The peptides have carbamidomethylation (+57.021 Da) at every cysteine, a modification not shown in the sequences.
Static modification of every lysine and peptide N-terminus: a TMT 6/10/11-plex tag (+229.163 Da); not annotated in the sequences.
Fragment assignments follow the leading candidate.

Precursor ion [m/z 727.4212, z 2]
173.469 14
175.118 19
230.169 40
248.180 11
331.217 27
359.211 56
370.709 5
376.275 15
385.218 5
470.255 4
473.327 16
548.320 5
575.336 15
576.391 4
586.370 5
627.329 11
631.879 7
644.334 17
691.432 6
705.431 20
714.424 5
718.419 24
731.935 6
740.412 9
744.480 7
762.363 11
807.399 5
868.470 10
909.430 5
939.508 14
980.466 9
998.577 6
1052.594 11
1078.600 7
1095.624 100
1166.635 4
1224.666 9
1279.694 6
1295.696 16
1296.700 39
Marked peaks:
ion	m/z
y1 +R	175.118
y5	586.370
y6 +Q	714.424
y9 +GNL	998.577
y10 +P	1095.624
y10²⁺	548.320
b1 +E	359.211
b4 +PGN	627.329
b5 +L	740.412
b6 +Q	868.470
b7 +A	939.508
b8 +I	1052.594
b9 +N	1166.635
y3-NH3	385.218
y10-NH3	1078.600
a1	331.217
p-H2O²⁺	718.419
whole tag	230.169
Peptide call: EPGNLQAINLR
Match probability: 99%
Mods: only the fixed ones | Monoisotopic mass: 1452.8252 Da | Error: +1.8 ppm | Matched intensity: 59% | Backbone bonds with an ion: 9 of 10 | Precursor neutral mass: 1452.828 Da
Probable co-eluting peptide: AASMGDFAPK/2 at m/z 726.90, with y1 376.275, y2 473.327, y4 691.432, b6 762.363, b7 909.430, b8 980.466

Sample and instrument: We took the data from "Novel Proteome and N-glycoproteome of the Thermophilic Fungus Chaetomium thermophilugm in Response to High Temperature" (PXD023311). Sample from Thermochaetoides thermophila. Protease used: trypsin. MS/MS on Q Exactive Plus, fragmentation by HCD.